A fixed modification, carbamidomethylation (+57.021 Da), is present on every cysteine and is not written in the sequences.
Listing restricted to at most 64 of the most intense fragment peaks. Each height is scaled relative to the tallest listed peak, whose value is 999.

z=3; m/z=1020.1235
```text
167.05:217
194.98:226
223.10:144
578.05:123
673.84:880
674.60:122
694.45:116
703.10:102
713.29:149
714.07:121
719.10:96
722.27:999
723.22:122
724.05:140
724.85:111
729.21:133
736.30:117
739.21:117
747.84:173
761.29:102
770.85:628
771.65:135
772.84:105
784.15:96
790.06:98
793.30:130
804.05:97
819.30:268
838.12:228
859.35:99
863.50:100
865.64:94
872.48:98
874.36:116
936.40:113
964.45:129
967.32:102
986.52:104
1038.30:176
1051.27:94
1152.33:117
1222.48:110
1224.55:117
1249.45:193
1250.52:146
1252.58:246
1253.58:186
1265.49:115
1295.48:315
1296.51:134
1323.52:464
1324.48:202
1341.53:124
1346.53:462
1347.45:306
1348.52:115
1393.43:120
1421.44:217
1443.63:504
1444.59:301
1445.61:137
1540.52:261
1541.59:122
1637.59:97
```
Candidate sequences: no reliable match
Observed mass: 3057.349 Da

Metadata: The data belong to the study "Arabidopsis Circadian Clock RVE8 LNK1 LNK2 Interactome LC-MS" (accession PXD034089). The sample was prepared from Arabidopsis thaliana. Experimental condition: material: seedlings; medium: half-strength Murashige and Skoog agar with 1% sucrose; setting: 12 h light:12 h dark, 22 °C; treatment: RVE8-HFC bait; genotype: RVE8p::RVE8-HFC in rve8-1 mutant; time: ZT5. What were the spectra measured on? Orbitrap Fusion Lumos. Expect fragment mass errors of up to 0.5 m/z.